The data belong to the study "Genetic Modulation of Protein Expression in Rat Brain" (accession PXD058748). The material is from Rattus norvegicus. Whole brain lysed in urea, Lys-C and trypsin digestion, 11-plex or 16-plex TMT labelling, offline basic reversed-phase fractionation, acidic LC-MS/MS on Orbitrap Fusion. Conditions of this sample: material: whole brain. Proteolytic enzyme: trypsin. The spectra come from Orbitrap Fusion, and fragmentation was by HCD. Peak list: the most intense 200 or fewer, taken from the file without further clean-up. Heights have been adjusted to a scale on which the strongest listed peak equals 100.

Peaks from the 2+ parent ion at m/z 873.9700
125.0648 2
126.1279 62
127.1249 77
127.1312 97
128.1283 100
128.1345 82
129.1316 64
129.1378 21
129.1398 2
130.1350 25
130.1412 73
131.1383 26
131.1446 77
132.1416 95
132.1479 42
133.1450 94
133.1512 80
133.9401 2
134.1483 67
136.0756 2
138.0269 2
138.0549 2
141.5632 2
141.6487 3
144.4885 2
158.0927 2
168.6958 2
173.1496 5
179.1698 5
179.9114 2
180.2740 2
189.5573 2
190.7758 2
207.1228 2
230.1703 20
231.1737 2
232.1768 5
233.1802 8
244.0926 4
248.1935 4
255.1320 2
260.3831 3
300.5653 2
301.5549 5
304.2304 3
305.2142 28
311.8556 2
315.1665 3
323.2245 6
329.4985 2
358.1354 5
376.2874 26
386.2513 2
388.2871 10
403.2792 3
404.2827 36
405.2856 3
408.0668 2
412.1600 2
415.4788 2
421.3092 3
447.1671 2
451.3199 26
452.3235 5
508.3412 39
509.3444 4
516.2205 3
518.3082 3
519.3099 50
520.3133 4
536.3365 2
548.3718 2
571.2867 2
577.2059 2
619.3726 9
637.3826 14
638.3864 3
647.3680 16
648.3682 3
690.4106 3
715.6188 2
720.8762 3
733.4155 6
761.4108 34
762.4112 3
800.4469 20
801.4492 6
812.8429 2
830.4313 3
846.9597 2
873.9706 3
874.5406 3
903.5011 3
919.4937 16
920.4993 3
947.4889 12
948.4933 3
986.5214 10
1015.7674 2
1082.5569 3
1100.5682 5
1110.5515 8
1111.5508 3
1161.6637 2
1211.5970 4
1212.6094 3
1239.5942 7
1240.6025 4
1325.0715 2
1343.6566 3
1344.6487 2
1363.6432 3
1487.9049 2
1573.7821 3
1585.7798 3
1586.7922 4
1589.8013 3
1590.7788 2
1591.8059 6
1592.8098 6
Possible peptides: {"[+304.2071]-VDQNWYEGK[+304.2071]": "99%"}
Modified residues: a TMTpro tag on the N-terminus and a TMTpro tag on K9
Molecular formula: C67[13C]14H121N15[15N]4O23
Theoretical neutral mass: 1745.9234 Da
Share of listed intensity explained: 88%
Protein: Sorbin and SH3 domain-containing protein 2 (Sorbs2, O35413)
Protein positions: 1067-1075
Organism: Rattus norvegicus
Measured neutral mass: 1745.925 Da
Order not shown by the fragments: none
Ions assigned:
126.1279: tag reporter
127.1249: tag reporter
127.1312: tag reporter
128.1283: tag reporter
128.1345: tag reporter
129.1316: tag reporter
129.1378: tag reporter
129.1398: tag reporter
130.1350: tag reporter
130.1412: tag reporter
131.1383: tag reporter
131.1446: tag reporter
132.1416: tag reporter
132.1479: tag reporter
133.1450: tag reporter
133.1512: tag reporter
134.1483: tag reporter
136.0756: imm Y
244.0926: DQ internal
305.2142: cleaved tag
358.1354: DQN internal
376.2874: a1
404.2827: b1
405.2856: b1 isotope
451.3199: y1
452.3235: y1 isotope
508.3412: y2
509.3444: y2 isotope
519.3099: b2
520.3133: b2 isotope
619.3726: a3
637.3826: y3
638.3864: y3 isotope
647.3680: b3
648.3682: b3 isotope
733.4155: a4
761.4108: b4
762.4112: b4 isotope
800.4469: y4
801.4492: y4 isotope
873.9706: precursor^2+
919.4937: a5
920.4993: a5 isotope
947.4889: b5
948.4933: b5 isotope
986.5214: y5
1082.5569: y6-H2O
1100.5682: y6
1110.5515: b6
1111.5508: b6 isotope
1211.5970: y7-NH3
1212.6094: y7-NH3 isotope
1239.5942: b7
1240.6025: b7 isotope
1343.6566: y8
1344.6487: y8 isotope